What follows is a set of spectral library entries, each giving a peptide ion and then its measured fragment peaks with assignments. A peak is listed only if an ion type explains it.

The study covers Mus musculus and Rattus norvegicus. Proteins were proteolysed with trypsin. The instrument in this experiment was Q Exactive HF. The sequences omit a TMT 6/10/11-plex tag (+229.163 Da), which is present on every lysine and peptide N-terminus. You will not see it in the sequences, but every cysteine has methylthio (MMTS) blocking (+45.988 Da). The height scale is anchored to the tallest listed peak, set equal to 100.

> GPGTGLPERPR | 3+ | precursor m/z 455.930
112.086 19 "R-NH3 immonium"
158.092 22 "y1-NH3"
175.118 58 "y1"
214.639 8 "y3²⁺"
230.169 100 "whole tag"
255.144 32 "y2-NH3"
259.196 7 "a1"
272.170 26 "y2"
287.190 59 "b1"
319.173 21 "y5-NH3²⁺"
327.686 31 "y5²⁺"
383.201 7 "PER internal"
411.244 7 "y3-NH3"
413.269 6 "a3"
441.263 40 "b3"
514.316 21 "a4"
524.298 13 "b4-H2O"
542.311 23 "b4"
571.337 8 "a5"
599.332 90 "b5"
637.339 60 "y5-NH3"
654.364 42 "y5"
684.422 13 "a6"
712.415 15 "b6"
Estimated confidence: confident

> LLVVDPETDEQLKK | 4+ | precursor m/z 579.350
199.106 7 "PE-CO internal"
215.101 7 "VD internal"
227.101 10 "PE internal"
230.169 100 "whole tag"
315.257 14 "a1"
343.252 51 "b1"
376.273 65 "y1"
423.809 11 "y3²⁺"
428.341 7 "a2"
456.335 65 "b2"
487.836 16 "y4²⁺"
552.360 11 "y5²⁺"
555.402 54 "b3"
609.872 25 "y6²⁺"
654.471 21 "b4"
660.398 46 "y7²⁺"
769.496 80 "b5"
773.445 26 "y9²⁺"
Estimated confidence: confident

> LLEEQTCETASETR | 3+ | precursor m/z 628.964
158.091 8 "y1-NH3"
173.091 3 "TA internal"
175.118 16 "y1"
230.169 100 "whole tag"
259.138 6 "y2-NH3"
276.165 17 "y2"
315.258 13 "a1"
343.252 33 "b1"
456.335 29 "b2"
492.239 16 "y4"
557.382 7 "a3"
563.275 11 "y5"
585.377 31 "b3"
664.322 17 "y6"
793.365 16 "y7"
842.477 13 "b5"
925.518 3 "b6-H2O"
942.359 10 "y8"
943.525 3 "b6"
944.526 3 "b6 M+1"
1043.410 8 "y9"
Estimated confidence: confident

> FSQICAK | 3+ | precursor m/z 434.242
120.080 7 "F immonium"
230.169 100 "whole tag"
235.092 1 "IC-CO internal"
263.086 1 "IC internal"
349.241 20 "a1"
376.273 66 "y1"
377.236 37 "b1"
436.272 13 "a2"
446.257 12 "b2-H2O"
447.310 65 "y2"
464.267 45 "b2"
564.331 27 "a3"
574.316 8 "b3-H2O"
592.326 85 "b3"
596.306 64 "y3"
677.414 7 "a4"
688.384 2 "b4-NH3"
705.409 18 "b4"
709.390 5 "y4"
Estimated confidence: confident

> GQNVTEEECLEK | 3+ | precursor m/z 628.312
203.102 5 "TE-CO internal"
213.086 13 "TE-H2O internal"
230.169 97 "whole tag"
231.096 25 "TE internal"
241.080 32 "EE-H2O internal"
259.091 26 "EE internal"
287.190 27 "b1"
342.127 11 "TEE-H2O internal"
360.137 9 "TEE internal"
376.273 96 "y1"
387.253 14 "a2"
415.247 43 "b2"
487.304 12 "y2-H2O"
501.294 23 "a3"
505.315 100 "y2"
529.290 98 "b3"
618.399 34 "y3"
711.394 14 "b5-H2O"
729.405 32 "b5"
767.395 39 "y4"
858.448 32 "b6"
896.438 12 "y5"
987.489 23 "b7"
1025.476 5 "y6"
1116.527 14 "b8"
1265.529 11 "b9"
Estimated confidence: confident